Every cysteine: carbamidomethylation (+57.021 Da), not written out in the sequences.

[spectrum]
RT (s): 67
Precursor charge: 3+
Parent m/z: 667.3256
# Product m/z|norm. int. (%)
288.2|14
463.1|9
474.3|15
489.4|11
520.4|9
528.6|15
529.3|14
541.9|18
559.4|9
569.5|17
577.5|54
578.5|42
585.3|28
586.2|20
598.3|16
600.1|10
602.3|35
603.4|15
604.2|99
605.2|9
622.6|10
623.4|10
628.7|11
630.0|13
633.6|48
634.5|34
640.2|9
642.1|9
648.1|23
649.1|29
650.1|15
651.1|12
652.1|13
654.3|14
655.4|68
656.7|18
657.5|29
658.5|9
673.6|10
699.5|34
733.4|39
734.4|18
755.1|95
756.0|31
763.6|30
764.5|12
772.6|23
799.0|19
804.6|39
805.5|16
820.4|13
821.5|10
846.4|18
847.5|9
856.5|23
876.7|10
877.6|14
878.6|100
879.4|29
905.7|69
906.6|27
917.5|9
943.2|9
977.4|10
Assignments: 288.2 is y2 +LR | 474.3 is y4 +AD | 602.3 is y5 +Q | 733.4 is y6 +M | 846.4 is y7 +L | 917.5 is y8 +A | 655.4 is y12^2+ | 772.6 is y14^2+ +PH | 878.6 is y16^2+ +PD | 541.9 is b10^2+ | 577.5 is b11^2+ +A | 633.6 is b12^2+ +L | 699.5 is b13^2+ +M | 799.0 is b15^2+ +QA | 856.5 is b16^2+ +D | 585.3 is y5-NH3 | 763.6 is b14^2+ or y14-H2O^2+ | 603.4 is y5 isotope | 734.4 is y6 isotope | 847.5 is y7 isotope
Candidates: {"DQPDPHHAALALMQADLR as its M+1 isotope": "probable"}
Modifications: none
Formula: C85H135N27O27S
Monoisotopic mass: 1997.9741 Da
Explained intensity: 40%
Backbone bonds with an ion: 10 of 17

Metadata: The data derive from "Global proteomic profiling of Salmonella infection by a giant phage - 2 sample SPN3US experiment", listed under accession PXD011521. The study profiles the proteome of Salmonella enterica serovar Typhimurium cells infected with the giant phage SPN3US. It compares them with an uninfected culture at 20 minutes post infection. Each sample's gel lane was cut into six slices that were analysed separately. The proteins underwent trypsin digestion. Acquisition was done on LTQ Orbitrap Velos. MS2 resolution: low (0.5 m/z tolerance).